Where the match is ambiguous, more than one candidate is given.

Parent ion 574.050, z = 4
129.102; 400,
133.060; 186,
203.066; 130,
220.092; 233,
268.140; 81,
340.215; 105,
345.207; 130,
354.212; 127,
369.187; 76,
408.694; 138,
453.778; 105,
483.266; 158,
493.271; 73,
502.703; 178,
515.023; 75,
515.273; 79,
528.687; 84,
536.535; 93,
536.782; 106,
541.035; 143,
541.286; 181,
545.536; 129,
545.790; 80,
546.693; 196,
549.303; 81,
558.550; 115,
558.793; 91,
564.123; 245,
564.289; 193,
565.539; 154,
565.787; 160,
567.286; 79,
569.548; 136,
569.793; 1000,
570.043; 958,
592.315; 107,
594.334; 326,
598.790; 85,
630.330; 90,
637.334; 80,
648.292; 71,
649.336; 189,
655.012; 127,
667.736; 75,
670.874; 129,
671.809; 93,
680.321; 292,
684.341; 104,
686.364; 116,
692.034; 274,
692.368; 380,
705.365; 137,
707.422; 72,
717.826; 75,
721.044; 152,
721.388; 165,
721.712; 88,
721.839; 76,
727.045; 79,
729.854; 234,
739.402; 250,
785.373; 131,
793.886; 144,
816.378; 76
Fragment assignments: [(133.06, "y1"), (203.07, "y2-NH3"), (220.09, "y2"), (268.14, "b2"), (345.21, "b6-H2O^2"), (354.21, "b6^2"), (369.19, "b3"), (408.69, "y8^2"), (493.27, "b12^3"), (549.30, "b9^2"), (567.29, "y15^3"), (569.55, "precursor-H2O^4"), (569.79, "precursor-NH3^4"), (570.04, "precursor-NH3^4 iso1"), (592.32, "b15^3"), (594.33, "b5"), (598.79, "y11^2"), (630.33, "b16^3"), (648.29, "y6"), (649.34, "b17^3"), (670.87, "b11^2"), (671.81, "y12-NH3^2"), (680.32, "y12^2"), (692.03, "b18^3"), (692.37, "b18^3 iso1"), (707.42, "b6"), (721.04, "b19^3"), (729.85, "y13^2"), (739.40, "b12^2"), (785.37, "y14-NH3^2"), (793.89, "y14^2"), (816.38, "y8")]
Match: [Gln->pyro-Glu]-QRTPKIQVYSRHPAENGKSN
Confidence: confident
Chemical formula: C98H157N33O31 | Explained intensity: 61% | Cleavages seen: 15 of 19 | Source protein: Beta-2-microglobulin (B2M, P61769) | Protein positions: 22-41 | Species: Homo sapiens | Observed mass: 2292.171 Da | Order taken from the database: Q1-R2, P4-K5, S10-R11, P13-A14

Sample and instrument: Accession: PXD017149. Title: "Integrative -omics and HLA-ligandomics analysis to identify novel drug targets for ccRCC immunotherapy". The biological source of the sample is Homo sapiens. Experimental condition: material: tumor tissue; clinical group: clear cell renal cell carcinoma; extract: HLA class II peptides (Tü39 and L243 immunoprecipitation). Which protease was used? None; the peptides were measured undigested. Measured on LTQ Orbitrap (HCD).